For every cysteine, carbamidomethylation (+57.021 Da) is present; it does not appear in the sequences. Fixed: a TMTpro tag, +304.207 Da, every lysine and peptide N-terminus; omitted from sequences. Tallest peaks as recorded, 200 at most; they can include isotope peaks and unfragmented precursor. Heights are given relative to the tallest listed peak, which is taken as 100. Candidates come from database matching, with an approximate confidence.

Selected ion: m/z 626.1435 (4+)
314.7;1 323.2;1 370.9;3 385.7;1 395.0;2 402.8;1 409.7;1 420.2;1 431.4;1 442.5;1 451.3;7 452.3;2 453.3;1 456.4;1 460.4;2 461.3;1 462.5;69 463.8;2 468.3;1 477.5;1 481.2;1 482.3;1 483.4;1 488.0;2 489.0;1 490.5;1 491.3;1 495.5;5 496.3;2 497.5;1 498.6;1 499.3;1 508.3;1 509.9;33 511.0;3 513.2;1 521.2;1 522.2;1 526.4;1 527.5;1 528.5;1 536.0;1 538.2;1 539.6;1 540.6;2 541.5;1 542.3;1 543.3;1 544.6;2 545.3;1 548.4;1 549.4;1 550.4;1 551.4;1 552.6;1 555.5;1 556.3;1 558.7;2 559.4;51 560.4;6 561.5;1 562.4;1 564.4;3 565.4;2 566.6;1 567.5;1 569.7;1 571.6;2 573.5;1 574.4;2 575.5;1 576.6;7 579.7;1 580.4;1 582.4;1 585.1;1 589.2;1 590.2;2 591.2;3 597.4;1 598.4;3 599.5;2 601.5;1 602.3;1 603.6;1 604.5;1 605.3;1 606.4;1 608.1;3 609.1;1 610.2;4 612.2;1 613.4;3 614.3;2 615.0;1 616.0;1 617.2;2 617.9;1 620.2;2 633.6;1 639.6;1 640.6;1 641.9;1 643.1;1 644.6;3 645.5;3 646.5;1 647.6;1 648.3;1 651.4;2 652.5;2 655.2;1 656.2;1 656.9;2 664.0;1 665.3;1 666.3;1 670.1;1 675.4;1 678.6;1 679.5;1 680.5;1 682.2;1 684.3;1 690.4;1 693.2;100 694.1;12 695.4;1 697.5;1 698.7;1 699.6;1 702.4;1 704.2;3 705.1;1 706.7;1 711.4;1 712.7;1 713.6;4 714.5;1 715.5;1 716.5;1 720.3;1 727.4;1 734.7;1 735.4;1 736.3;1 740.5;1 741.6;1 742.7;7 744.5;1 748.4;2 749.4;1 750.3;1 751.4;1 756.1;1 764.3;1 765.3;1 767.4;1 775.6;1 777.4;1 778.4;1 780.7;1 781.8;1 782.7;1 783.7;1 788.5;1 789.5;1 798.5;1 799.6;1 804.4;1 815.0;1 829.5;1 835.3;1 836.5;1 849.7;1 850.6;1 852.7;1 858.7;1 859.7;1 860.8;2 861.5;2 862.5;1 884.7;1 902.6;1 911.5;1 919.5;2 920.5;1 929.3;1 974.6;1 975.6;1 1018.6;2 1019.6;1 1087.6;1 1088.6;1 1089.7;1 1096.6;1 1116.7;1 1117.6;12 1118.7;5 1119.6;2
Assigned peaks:
451.3	y1
644.6	y6²⁺
693.2	y7²⁺
462.5	y7³⁺
742.7	y8²⁺
919.5	b6
509.9	b7²⁺
1117.6	b8
559.4	b8²⁺
608.1	b9²⁺
452.3	y1 iso1
920.5	b6 iso1
1118.7	b8 iso1
Putative IDs:
1. GSLLEDVVPPIKPPK: firm
Chemical formula: C98[13C]21H200N20[15N]6O30
Calculated mass: 2500.5450 Da
Share of listed intensity explained: 57%
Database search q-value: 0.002
From protein: Calmegin (CLGN, O14967)
Measured neutral mass: 2500.545 Da
Residues the ladder does not order: G1-D6, P10-P14

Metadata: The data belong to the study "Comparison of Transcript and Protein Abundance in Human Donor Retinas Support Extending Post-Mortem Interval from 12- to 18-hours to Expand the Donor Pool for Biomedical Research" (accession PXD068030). Organism(s): Homo sapiens. The sample: material: retina (macular punch inferior to fovea); mixed in multiplex: post-mortem interval 12 h and 18 h, 7 donors; fraction: high pH fraction 33% acetonitrile. Digestion of the proteins employed trypsin. Fragment spectra were generated by CID and measured on Orbitrap Eclipse. Fragments were measured at unit resolution, so match them within 0.5 m/z.